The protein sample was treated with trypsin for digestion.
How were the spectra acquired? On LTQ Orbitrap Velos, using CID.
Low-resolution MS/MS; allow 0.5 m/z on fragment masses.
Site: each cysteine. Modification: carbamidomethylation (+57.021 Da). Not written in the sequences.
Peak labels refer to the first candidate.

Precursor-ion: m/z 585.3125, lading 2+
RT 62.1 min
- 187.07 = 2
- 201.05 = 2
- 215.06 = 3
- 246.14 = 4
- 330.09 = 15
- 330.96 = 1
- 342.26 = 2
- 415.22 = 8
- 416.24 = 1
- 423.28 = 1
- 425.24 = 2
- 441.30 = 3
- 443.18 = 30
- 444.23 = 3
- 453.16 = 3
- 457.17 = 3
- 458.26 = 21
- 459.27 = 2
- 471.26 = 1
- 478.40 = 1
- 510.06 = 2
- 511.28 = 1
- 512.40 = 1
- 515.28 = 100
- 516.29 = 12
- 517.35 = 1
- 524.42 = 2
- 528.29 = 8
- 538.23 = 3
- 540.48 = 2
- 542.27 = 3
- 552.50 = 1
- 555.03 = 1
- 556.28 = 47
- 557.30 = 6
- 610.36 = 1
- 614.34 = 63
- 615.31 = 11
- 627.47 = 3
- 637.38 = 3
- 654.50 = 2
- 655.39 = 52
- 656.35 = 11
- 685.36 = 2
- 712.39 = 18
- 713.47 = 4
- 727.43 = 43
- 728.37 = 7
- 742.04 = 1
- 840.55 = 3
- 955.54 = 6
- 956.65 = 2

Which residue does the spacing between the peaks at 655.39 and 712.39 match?
Measured gap 57.00 versus residue mass 57.02: a match to glycine (G).

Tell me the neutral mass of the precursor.
1168.610 Da, calculated as (m/z − 1.00728) × 2.

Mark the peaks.
187.07 -> a2; 215.06 -> b2; 246.14 -> y2; 330.09 -> b3; 415.22 -> a4; 441.30 -> y4-NH3; 443.18 -> b4; 444.23 -> b4 isotope; 458.26 -> y4; 459.27 -> y4 isotope; 515.28 -> y5; 516.29 -> y5 isotope; 538.23 -> b5-H2O; 556.28 -> b5; 557.30 -> b5 isotope; 614.34 -> y6; 615.31 -> y6 isotope; 627.47 -> a6; 637.38 -> b6-H2O; 655.39 -> b6; 656.35 -> b6 isotope; 712.39 -> b7; 713.47 -> b7 isotope; 727.43 -> y7; 728.37 -> y7 isotope; 840.55 -> y8; 955.54 -> y9; 956.65 -> y9 isotope

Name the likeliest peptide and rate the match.
DVDIIVGPDAR
Confidence: 99%

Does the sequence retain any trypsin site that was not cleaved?
No site was missed.

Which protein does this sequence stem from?
Adenine phosphoribosyltransferase (apt, Q601D6, Mesomycoplasma hyopneumoniae), residues 48 to 58.